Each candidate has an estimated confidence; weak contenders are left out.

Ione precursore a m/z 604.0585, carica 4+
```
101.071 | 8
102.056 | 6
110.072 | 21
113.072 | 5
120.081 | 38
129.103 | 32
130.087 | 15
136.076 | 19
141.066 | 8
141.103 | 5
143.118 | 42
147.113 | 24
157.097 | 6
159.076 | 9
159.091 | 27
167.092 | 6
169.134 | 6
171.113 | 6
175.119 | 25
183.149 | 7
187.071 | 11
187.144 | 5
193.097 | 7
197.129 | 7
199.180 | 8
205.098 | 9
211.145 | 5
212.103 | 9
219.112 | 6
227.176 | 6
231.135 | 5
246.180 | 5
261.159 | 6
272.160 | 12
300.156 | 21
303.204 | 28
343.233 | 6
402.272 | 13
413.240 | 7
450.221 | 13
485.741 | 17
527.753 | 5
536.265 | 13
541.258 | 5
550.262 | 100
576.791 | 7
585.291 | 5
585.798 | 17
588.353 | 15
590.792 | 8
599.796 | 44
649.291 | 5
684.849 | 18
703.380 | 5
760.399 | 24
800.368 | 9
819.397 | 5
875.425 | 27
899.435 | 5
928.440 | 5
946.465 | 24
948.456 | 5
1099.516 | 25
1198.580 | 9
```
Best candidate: [Carbamidomethyl]-LEIHPHDAEVLGVADGDWVGVK
Confidence: 85%
Other contenders: none close
Chemical formula: C108H165N29O34 | Monoisotopic mass: 2412.2074 Da | Share of listed intensity explained: 69% | Cleavages seen: 17 of 21 | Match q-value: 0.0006 | Neutral mass: 2412.205 Da | Residues whose order the peaks leave open: H4-D7, L11-G12
Fragment matches: immonium E 102.056, immonium H 110.072, y1-H2O 129.103, y1-NH3 130.087, a1 143.118, y1 147.113, int(GV) 157.097, int(DA-CO) 159.076, immonium W 159.091, b1 171.113, int(DA) 187.071, y2 246.180, a2 272.160, b2 300.156, y3 303.204, y4 402.272, b3 413.240, b7^2 450.221, b8^2 485.741, b9-H2O^2 541.258, b9^2 550.262, y5 588.353, b10-H2O^2 590.792, b10^2 599.796, int(PHDAEV) 649.291, b12^2 684.849, y6 703.380, y7 760.399, y8 875.425, b7 899.435, y9 946.465, b9 1099.516, b10 1198.580

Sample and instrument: The sample is from Methylomonas sp. Sample conditions: strain: DH-1; material: cells; medium: nitrate mineral salts medium with 20% methane. Proteolysis: trypsin. Measured on Q Exactive Plus (HCD).